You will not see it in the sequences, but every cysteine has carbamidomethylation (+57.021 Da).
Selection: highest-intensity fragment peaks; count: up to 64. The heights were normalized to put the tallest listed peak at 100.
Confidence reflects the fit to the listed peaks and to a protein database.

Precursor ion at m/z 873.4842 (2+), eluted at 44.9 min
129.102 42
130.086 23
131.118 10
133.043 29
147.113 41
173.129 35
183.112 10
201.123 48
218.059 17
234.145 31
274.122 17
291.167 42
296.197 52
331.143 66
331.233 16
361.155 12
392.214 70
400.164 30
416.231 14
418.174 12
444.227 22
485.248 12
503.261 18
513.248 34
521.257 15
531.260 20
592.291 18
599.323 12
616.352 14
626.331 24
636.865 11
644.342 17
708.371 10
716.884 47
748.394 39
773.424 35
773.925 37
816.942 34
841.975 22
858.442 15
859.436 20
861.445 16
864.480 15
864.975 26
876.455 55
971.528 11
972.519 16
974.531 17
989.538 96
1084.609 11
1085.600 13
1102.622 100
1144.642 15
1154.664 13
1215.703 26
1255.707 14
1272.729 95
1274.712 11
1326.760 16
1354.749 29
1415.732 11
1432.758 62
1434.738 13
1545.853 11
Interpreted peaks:
147.113  y1
234.145  y2
291.167  y3
392.214  y4
521.257  y5
592.291  y6
748.394  y7
876.455  y8
989.538  y9
1102.622  y10
1215.703  y11
1272.729  y12
636.865  y12++
1432.758  y13
716.884  y13++
1545.853  y14
773.424  y14++
816.942  y15++
201.123  b2
531.260  b5
644.342  b6
1154.664  b10
1354.749  b12
129.102  y1-H2O
130.086  y1-NH3
858.442  y8-H2O
971.528  y9-H2O
972.519  y9-NH3
1084.609  y10-H2O
1085.600  y10-NH3
1255.707  y12-NH3
1415.732  y13-NH3
708.371  y13-NH3++
183.112  b2-H2O
296.197  b3-H2O
513.248  b5-H2O
626.331  b6-H2O
173.129  a2
503.261  a5
616.352  a6
1326.760  a12
864.480  p-H2O++
864.975  p-NH3++
218.059  int(CG)
274.122  int(LC)
331.143  int(LCG)
361.155  int(SLC)
418.174  int(SLCG)
444.227  int(LCGL)
485.248  int(QRAE)
133.043  Imm-C(cam)
773.925  y14++ isotope
Best match: LSLCGLLLQRAETGSK [firm]
PTMs: only the fixed ones | Theoretical neutral mass: 1744.9506 Da | Precursor error: +1.9 ppm | Bonds covered: 15 of 15 | Neutral mass: 1744.954 Da

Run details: Experimental condition: run type: standard. Fragmentation type: HCD. The peptides are synthetic standards.